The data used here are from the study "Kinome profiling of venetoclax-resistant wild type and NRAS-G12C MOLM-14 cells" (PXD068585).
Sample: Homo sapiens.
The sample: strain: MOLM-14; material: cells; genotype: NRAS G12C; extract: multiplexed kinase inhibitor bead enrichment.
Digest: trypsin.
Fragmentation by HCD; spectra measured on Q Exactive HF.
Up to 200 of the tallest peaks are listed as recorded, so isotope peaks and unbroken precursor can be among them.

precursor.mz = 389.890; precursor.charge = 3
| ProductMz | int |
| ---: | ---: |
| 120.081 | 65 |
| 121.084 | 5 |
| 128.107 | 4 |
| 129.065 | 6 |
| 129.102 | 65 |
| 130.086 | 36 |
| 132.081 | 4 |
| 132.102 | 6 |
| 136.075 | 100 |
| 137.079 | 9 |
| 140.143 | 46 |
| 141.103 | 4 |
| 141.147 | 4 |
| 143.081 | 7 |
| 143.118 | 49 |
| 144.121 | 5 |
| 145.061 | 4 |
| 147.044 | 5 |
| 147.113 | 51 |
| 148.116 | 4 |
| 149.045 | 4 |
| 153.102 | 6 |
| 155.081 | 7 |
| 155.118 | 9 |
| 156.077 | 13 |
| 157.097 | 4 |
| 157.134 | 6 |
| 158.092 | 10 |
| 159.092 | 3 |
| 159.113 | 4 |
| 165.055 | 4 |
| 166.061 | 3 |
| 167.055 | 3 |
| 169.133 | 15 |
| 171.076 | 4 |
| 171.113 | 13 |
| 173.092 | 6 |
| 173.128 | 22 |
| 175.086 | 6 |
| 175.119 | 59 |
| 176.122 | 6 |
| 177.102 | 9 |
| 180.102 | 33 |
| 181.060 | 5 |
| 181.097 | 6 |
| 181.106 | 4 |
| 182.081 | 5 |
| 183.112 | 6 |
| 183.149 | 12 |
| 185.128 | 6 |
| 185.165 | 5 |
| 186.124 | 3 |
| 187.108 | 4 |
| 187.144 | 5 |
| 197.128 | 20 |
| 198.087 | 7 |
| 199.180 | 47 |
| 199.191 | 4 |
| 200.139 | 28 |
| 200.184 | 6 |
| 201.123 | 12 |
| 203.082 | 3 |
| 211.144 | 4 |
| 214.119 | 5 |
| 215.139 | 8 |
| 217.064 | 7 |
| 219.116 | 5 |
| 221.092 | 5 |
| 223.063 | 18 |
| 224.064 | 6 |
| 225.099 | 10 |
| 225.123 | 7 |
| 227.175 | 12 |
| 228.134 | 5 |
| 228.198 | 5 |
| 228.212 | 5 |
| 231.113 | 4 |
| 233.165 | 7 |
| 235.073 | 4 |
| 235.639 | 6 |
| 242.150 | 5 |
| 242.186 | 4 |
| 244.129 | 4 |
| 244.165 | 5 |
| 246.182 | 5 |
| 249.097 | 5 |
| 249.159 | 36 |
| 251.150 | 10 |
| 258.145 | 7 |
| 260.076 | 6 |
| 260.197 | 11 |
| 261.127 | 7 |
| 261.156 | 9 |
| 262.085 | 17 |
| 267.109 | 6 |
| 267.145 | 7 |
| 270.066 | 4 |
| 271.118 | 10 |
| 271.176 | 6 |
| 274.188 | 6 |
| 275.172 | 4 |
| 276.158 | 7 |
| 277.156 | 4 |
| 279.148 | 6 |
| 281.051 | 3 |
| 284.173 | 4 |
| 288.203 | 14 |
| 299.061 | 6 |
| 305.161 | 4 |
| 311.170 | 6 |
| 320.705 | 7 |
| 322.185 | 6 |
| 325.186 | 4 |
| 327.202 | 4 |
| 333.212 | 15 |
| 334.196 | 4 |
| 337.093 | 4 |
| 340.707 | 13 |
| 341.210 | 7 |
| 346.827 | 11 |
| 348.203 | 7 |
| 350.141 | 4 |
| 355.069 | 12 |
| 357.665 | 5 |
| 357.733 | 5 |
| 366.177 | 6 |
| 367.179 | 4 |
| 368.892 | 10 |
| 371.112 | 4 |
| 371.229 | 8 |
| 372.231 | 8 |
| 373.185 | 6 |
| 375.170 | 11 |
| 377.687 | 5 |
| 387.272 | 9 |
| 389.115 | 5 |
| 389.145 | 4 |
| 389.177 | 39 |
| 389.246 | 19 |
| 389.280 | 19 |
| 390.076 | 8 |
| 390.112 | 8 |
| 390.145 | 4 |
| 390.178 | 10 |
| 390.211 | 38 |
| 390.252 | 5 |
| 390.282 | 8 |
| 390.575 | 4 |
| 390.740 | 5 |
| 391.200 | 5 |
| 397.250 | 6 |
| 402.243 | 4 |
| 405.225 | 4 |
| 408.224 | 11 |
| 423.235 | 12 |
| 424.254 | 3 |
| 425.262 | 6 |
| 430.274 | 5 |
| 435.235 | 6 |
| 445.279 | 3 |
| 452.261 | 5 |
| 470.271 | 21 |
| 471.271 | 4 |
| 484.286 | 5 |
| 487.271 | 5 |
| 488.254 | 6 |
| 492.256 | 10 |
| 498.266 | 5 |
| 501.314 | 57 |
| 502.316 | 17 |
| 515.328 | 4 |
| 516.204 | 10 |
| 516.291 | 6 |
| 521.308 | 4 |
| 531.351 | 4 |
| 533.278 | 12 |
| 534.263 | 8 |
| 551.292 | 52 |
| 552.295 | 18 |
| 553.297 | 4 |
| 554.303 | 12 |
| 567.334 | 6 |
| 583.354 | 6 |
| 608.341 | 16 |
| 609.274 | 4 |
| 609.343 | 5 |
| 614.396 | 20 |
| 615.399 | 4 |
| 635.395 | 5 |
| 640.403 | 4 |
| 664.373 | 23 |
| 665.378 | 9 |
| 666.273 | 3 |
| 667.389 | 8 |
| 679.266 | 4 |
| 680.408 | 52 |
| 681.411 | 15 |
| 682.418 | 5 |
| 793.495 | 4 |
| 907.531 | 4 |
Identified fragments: 129.102 y(1)-H2O; 680.408 y(6); 147.113 y(1); 130.086 y(1)-NH3; 470.271 y(4); 197.128 b(2)-CH4SO; 681.411 y(6) 13C; 333.212 y(3); 340.707 y(6)²⁺; 375.170 b(3); 341.210 y(6)²⁺ 13C; 261.127 b(2); 583.354 y(5); 311.170 b(3)-CH4SO; 397.250 y(7)²⁺; 235.639 y(4)²⁺; 488.254 b(4); 246.182 y(2); 452.261 y(4)-H2O; 682.418 y(6) 13C2; 148.116 y(1) 13C; 521.308 b(5)-CH4SO; 793.495 y(7); 907.531 y(8); 471.271 y(4) 13C; 424.254 b(4)-CH4SO
Top hit: LM(ox)NLPLHSVK (highly likely, 90%)
Mods: oxidation on M2
Molecular formula: C52H90N14O14S
Intensity explained: 18%
Backbone bonds with an ion: 8 of 9
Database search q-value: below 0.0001
Order not shown by the fragments: L1-M2